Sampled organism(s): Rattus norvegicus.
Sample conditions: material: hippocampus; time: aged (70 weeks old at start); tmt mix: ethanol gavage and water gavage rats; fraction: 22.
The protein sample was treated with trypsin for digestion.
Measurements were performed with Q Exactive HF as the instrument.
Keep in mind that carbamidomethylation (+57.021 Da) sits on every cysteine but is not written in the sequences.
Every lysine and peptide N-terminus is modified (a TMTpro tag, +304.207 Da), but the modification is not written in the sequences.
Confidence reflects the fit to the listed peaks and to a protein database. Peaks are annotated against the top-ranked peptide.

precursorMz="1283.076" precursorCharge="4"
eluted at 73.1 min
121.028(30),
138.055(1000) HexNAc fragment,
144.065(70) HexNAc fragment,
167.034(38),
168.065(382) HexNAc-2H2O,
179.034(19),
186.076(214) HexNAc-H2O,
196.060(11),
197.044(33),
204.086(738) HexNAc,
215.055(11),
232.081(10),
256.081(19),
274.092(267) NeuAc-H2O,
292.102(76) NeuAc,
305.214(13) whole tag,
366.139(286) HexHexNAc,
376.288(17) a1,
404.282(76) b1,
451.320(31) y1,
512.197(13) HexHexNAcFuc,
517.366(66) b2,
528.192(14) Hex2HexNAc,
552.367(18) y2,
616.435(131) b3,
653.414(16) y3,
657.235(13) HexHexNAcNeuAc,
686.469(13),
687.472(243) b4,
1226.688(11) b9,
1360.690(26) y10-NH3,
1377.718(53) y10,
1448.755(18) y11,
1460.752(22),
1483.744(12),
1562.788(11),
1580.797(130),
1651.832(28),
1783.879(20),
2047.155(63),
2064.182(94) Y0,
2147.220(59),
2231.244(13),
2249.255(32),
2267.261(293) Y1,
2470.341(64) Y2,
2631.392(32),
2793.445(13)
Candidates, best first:
  VLVAPPSEEANTTK plus an N-glycan near 3065 Da; its composition is open - 90%